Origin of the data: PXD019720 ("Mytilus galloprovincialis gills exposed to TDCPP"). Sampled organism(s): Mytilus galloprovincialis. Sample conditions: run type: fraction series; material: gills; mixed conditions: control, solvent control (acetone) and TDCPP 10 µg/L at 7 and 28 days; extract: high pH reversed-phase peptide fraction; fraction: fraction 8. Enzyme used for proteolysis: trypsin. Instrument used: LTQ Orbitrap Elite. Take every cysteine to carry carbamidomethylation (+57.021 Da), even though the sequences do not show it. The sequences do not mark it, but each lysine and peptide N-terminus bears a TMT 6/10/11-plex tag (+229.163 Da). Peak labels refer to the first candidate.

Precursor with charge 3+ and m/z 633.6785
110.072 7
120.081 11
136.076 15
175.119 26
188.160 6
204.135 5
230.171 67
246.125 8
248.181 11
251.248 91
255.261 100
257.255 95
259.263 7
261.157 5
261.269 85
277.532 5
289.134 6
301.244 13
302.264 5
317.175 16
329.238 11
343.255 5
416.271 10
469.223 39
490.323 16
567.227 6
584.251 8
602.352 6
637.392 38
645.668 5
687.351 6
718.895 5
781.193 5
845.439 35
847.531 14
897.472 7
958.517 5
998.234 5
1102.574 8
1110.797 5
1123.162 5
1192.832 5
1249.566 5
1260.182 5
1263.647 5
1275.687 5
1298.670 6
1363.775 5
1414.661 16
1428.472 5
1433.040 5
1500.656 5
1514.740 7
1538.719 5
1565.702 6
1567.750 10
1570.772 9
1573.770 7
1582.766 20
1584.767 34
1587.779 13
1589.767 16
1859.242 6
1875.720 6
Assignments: 230.171 is intact tag; 469.223 is y3; 845.439 is b5; 175.119 is y1; 136.076 is immonium Y; 301.244 is a1; 329.238 is b1; 416.271 is b2; 1570.772 is y10; 584.251 is y4; 289.134 is y2-17; 602.352 is b3; 567.227 is y4-17; 958.517 is b6
Call: VSWQDLKDYMR - near certain
Bond coverage: 8 of 10; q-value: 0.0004